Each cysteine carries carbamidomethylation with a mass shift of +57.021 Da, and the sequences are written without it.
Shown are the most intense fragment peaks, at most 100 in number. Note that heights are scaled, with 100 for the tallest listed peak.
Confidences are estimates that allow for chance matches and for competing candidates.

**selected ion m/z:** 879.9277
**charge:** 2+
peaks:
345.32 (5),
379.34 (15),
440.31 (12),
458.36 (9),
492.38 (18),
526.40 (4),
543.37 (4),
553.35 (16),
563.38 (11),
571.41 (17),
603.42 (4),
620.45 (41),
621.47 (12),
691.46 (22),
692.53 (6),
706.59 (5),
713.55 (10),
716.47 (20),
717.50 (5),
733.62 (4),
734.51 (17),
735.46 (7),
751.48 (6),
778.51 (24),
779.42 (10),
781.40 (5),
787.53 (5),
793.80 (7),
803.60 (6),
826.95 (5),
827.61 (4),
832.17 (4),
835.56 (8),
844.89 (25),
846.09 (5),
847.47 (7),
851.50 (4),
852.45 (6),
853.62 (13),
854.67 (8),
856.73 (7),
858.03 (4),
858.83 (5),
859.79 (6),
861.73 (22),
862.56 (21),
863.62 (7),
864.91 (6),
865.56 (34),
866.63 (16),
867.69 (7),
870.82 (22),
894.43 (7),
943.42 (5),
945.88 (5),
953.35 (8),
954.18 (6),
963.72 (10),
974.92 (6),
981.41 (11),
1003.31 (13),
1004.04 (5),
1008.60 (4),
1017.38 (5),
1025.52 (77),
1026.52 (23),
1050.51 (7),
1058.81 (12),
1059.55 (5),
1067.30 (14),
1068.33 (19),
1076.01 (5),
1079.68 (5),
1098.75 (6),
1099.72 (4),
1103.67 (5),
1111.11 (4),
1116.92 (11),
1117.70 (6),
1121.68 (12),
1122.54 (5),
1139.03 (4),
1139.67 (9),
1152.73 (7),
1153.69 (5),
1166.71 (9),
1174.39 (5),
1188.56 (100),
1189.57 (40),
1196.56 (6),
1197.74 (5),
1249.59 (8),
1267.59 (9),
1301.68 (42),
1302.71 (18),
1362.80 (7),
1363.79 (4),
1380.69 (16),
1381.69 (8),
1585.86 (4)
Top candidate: ATGDILYCSSAGALGFR - 99%
Modified residues: only the fixed ones; Elemental formula: C76H119N21O25S; Calculated mass: 1757.8407 Da; Error: +0.1 ppm; Measured neutral mass: 1757.841 Da; Residues the ladder does not order: A1-D4, G15-R17
Peaks accounted for: 379.34: y3 | 492.38: y4 | 563.38: y5 | 620.45: y6 | 691.46: y7 | 778.51: y8 | 865.56: y9 | 1025.52: y10 | 1188.56: y11 | 1301.68: y12 | 345.32: b4 | 458.36: b5 | 571.41: b6 | 734.51: b7 | 894.43: b8 | 981.41: b9 | 1139.67: b11 | 1196.56: b12 | 1267.59: b13 | 1380.69: b14 | 603.42: y6-NH3 | 847.47: y9-H2O | 1008.60: y10-NH3 | 440.31: b5-H2O | 553.35: b6-H2O | 716.47: b7-H2O | 1050.51: b10-H2O | 1249.59: b13-H2O | 1362.80: b14-H2O | 543.37: a6 | 870.82: precursor-H2O 2+ | 621.47: y6 iso1 | 692.53: y7 iso1 | 717.50: b7-H2O iso1 | 735.46: b7 iso1 | 779.42: y8 iso1 | 866.63: y9 iso1 | 1026.52: y10 iso1 | 1189.57: y11 iso1 | 1197.74: b12 iso1 | 1302.71: y12 iso1 | 1363.79: b14-H2O iso1 | 1381.69: b14 iso1

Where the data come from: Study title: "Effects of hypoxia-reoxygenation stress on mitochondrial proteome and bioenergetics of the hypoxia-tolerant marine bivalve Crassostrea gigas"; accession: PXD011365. The sample was sourced from Magallana gigas. Experimental condition: material: gill mitochondria; extract: phosphoprotein-enriched mitochondrial proteins. Proteolytic enzyme: trypsin. Low-resolution MS/MS; allow 0.5 m/z on fragment masses.